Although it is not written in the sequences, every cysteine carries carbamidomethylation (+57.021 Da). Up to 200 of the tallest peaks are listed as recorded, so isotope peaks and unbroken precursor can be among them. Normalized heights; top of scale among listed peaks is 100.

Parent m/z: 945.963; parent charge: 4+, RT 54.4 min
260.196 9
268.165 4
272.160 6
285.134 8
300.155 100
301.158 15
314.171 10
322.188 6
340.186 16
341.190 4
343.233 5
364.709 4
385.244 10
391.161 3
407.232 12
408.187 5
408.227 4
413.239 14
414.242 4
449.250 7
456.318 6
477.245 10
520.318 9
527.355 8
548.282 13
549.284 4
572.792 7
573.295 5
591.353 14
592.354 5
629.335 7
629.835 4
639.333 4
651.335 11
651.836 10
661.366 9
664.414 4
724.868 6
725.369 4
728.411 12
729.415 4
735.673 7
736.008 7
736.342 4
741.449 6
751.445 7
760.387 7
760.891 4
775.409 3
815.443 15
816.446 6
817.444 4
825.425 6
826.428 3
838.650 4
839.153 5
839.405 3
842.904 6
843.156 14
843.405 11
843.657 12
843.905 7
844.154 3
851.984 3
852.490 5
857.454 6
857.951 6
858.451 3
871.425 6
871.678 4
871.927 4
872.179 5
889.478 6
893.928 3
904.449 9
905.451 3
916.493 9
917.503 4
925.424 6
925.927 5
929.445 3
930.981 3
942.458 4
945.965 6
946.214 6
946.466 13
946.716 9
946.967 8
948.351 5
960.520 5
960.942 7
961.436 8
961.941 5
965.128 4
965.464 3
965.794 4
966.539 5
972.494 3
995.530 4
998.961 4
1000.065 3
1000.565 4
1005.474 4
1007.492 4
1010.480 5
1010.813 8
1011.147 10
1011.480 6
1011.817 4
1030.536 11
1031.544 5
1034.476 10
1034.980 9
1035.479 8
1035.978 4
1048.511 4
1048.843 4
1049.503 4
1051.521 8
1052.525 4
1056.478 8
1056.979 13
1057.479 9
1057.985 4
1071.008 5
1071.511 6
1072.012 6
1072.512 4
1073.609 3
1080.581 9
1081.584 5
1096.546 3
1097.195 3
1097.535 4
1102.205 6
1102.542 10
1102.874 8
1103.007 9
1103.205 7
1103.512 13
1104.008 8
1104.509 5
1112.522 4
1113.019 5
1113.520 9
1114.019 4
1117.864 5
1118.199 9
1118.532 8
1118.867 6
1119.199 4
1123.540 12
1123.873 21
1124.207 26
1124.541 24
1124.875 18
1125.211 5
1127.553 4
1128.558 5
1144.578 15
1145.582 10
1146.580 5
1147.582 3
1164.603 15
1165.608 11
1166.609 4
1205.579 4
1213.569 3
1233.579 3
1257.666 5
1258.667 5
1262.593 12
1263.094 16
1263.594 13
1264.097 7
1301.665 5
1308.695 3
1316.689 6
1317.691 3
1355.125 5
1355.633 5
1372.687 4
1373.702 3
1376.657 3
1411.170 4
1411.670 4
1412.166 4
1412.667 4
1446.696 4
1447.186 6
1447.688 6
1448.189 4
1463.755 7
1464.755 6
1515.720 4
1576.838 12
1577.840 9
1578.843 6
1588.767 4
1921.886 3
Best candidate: VAELPELHAINEFIHFACTSEDINNTSHALM[Oxidation]LK 99%
Modifications: oxidation on M31 | Formula: C166H258N44O53S2 | Calculated mass: 3779.8287 Da | Backbone bonds with an ion: 24 of 32 | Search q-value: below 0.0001 | Neutral mass: 3779.823 Da | Stretches of unproven order: V1-E3, P5-E6, I10-E12, C18-T19, S20-E21, L32-K33
Fragment assignments: y2 260.196, a3 272.160, int HF 285.134, b3 300.155, b3 isotope 301.158, int AEL 314.171, int LHA 322.188, int ELP 340.186, int ELP isotope 341.190, y3-64 343.233, y6^2 364.709, a4 385.244, int NEF 391.161, y3 407.232, y7^2 408.227, b4 413.239, b4 isotope 414.242, y4-64 456.318, int PELH 477.245, y4 520.318, y5-64 527.355, int PELHA 548.282, int PELHA isotope 549.284, y10^2 572.792, y10^2 isotope 573.295, y5 591.353, y5 isotope 592.354, y11^2 629.335, y11^2 isotope 629.835, b6 639.333, int PELHAI 661.366, y6-64 664.414, y6 728.411, y6 isotope 729.415, y19^3 735.673, y19^3 isotope 736.008, y19^3 2nd isotope 736.342, y7-64 751.445, y7 815.443, y7 isotope 816.446, y7 2nd isotope 817.444, y8-64 852.490, b15^2 857.454, b15^2 isotope 857.951, b15^2 2nd isotope 858.451, b8 889.478, y8 916.493, y8 isotope 917.503, y16^2 925.424, y16^2 isotope 925.927, b16^2 930.981, precursor^4 945.965, precursor^4 isotope 946.214, precursor^4 2nd isotope 946.466, precursor^4 3rd isotope 946.716, b9 960.520, y17^2 960.942, y17^2 isotope 961.436, y17^2 2nd isotope 961.941, y9-64 966.539, y26^3 1010.480, y26^3 isotope 1010.813, y26^3 2nd isotope 1011.147, y26^3 3rd isotope 1011.480, y9 1030.536, y9 isotope 1031.544, y18^2 1034.476, y18^2 isotope 1034.980, y18^2 2nd isotope 1035.479, y18^2 3rd isotope 1035.978, y19-64^2 1071.008, y19-64^2 isotope 1071.511, y19-64^2 2nd isotope 1072.012, y19-64^2 3rd isotope 1072.512, y10-64 1080.581, y10-64 isotope 1081.584, y19^2 1103.007, y19^2 isotope 1103.512, y19^2 2nd isotope 1104.008, y19^2 3rd isotope 1104.509, y29^3 1123.540, y29^3 isotope 1123.873, y29^3 2nd isotope 1124.207, y29^3 3rd isotope 1124.541, y10-17 1127.553, y10-17 isotope 1128.558, y10 1144.578, y10 isotope 1145.582, y10 2nd isotope 1146.580, y10 3rd isotope 1147.582, y11 1257.666, y11 isotope 1258.667, b22^2 1262.593, b22^2 isotope 1263.094, b22^2 2nd isotope 1263.594, b22^2 3rd isotope 1264.097, y12-64 1308.695, b12 1316.689, b12 isotope 1317.691, y12 1372.687, y24^2 1411.170, y24^2 isotope 1411.670, y24^2 2nd isotope 1412.166, y24^2 3rd isotope 1412.667, y25^2 1446.696, y25^2 isotope 1447.186, y25^2 2nd isotope 1447.688, y25^2 3rd isotope 1448.189, b13 1463.755, b13 isotope 1464.755, b14 1576.838, b14 isotope 1577.840, b14 2nd isotope 1578.843, y14 1588.767

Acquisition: In terms of species, the sample is from Aliivibrio salmonicida LFI1238. The study tests whether the fish pathogen Aliivibrio salmonicida LFI1238 can degrade and use chitin despite gene decay in its chitinolytic pathway. Proteomics was done on cultures grown on beta-chitin as the sole carbon source, split into supernatant, cell pellet and substrate-bound fractions, to detect the chitinase and lytic polysaccharide monooxygenases. Digestion: trypsin. Recorded with HCD fragmentation (instrument: Q Exactive).